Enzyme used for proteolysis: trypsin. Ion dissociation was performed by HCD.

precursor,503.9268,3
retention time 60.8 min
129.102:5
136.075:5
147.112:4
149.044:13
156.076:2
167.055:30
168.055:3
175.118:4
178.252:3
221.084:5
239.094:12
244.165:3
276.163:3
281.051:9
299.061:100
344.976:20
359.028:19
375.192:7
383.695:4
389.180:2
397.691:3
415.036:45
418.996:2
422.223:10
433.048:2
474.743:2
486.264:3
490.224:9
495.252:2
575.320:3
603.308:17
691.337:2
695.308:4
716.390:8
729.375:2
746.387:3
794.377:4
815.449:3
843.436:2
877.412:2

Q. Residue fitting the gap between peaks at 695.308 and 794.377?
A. That is a gap of 99.069, so it matches valine (V) (residue mass 99.068).

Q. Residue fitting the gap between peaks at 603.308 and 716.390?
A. The two peaks differ by 113.082; this matches leucine or isoleucine (L/I), residue mass 113.084.

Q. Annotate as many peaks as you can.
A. 175.12 (y1); 490.22 (y4); 603.31 (y5); 716.39 (y6); 695.31 (b6); 794.38 (b7); 397.69 (b7 2+); 389.18 (b7-NH3 2+)

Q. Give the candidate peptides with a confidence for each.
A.
* HKDEGQVILDAER (98%)

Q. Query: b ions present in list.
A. b6 and b7.

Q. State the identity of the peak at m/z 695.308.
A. The signal at m/z 695.308 is annotated b6: the first 6 residues (HKDEGQ), charge 1+.

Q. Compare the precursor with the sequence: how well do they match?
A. Since the calculated m/z is 503.9267, the error works out to +0.2 ppm.